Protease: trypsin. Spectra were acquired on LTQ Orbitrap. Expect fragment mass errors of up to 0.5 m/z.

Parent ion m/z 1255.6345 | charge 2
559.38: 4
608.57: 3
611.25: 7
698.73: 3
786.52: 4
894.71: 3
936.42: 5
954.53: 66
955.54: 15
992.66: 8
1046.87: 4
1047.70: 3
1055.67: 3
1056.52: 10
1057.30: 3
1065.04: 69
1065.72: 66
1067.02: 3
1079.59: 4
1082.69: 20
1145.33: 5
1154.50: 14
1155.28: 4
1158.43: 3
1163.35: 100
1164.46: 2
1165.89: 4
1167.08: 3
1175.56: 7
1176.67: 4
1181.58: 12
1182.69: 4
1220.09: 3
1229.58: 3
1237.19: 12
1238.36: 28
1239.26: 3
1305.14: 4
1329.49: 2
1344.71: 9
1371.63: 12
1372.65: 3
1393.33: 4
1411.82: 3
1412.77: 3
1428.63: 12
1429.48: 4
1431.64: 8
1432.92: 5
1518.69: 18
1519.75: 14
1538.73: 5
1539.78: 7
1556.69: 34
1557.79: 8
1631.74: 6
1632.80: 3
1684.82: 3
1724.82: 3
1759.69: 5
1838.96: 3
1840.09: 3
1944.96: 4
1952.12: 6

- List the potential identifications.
  1. GQPVPSGQQISSYVQPANINSPNK [99%]

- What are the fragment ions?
  559.38 (y(5)); 786.52 (y(7)); 936.42 (y(9)-H2O); 954.53 (y(9)); 955.54 (y(9) M+1); 992.66 (b(10)); 1056.52 (y(20)-H2O^2+ or y(20)-NH3^2+); 1065.04 (y(20)^2+); 1079.59 (b(11)); 1082.69 (y(10)); 1154.50 (y(22)-H2O^2+ or y(22)-NH3^2+); 1163.35 (y(22)^2+); 1181.58 (y(11)); 1182.69 (y(11) M+1); 1329.49 (b(13)); 1344.71 (y(12)); 1428.63 (b(14)); 1429.48 (b(14) M+1); 1431.64 (y(13)); 1518.69 (y(14)); 1519.75 (y(14) M+1); 1538.73 (b(15)-H2O); 1539.78 (b(15)-NH3); 1556.69 (b(15)); 1557.79 (b(15) M+1); 1631.74 (y(15)); 1632.80 (y(15) M+1); 1724.82 (b(17)); 1838.96 (b(18)); 1840.09 (b(18) M+1); 1944.96 (y(18)); 1952.12 (b(19))

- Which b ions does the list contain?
  b10, b11, b13, b14, b15, b17, b18 and b19.

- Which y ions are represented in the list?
  y5, y7, y9, y10, y11, y12, y13, y14, y15, y18, y20 and y22.